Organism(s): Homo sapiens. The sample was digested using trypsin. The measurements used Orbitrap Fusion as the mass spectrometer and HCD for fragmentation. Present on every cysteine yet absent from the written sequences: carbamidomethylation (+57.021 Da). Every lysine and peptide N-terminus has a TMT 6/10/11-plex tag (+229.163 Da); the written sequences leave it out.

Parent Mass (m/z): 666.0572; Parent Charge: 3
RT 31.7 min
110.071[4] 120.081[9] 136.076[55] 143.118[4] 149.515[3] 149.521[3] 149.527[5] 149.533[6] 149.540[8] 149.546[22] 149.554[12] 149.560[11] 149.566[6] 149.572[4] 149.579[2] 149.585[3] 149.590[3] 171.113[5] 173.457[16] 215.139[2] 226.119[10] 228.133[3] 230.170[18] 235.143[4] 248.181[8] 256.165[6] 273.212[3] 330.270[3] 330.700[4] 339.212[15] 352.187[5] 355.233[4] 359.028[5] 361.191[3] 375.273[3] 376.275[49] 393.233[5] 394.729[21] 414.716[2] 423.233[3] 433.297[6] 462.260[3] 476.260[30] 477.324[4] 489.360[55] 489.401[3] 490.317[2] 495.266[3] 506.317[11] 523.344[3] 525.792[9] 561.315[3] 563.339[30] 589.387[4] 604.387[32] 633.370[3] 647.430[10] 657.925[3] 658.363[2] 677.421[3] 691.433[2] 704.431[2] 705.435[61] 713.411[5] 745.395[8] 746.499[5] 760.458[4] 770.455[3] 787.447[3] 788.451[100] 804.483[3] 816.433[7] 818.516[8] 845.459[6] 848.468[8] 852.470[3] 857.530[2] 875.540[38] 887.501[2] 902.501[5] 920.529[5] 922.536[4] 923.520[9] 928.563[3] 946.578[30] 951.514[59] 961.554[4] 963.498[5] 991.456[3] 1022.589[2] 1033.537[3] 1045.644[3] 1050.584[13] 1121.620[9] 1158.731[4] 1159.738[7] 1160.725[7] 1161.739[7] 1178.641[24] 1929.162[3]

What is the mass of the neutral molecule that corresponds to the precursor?
That works out to 1995.150 Da: (m/z − 1.00728) × 3.

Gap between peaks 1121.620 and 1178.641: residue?
Taking the difference yields 57.021, in agreement with glycine (G), residue mass 57.021.

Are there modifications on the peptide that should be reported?
Affirmative: deamidation on N12.

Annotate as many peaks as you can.
- Y immonium, 136.08
- internal LG-CO, 143.12
- internal LG, 171.11
- internal IT, 215.14
- internal PQ, 226.12
- internal VAG, 228.13
- whole tag, 230.17
- y_1, 376.28
- b_1, 393.23
- y_2, 489.36
- b_2, 506.32
- b_3, 563.34
- y_3, 604.39
- y_4, 705.44
- a_5, 760.46
- b_5, 788.45
- y_5, 818.52
- y_6-H2O, 857.53
- y_6, 875.54
- a_6, 923.52
- y_7-H2O, 928.56
- y_7, 946.58
- b_6, 951.51
- a_7, 1022.59
- y_8, 1045.64
- b_7, 1050.58
- b_8, 1121.62
- b_9, 1178.64

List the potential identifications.
1. YLGPQYVAGITN(deam)LK (almost certain)

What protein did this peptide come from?
Lactotransferrin (LTF, P02788), residues 681 to 694.

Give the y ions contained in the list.
y1, y2, y3, y4, y5, y6, y7 and y8.

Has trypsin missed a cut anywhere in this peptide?
Missed sites: 0.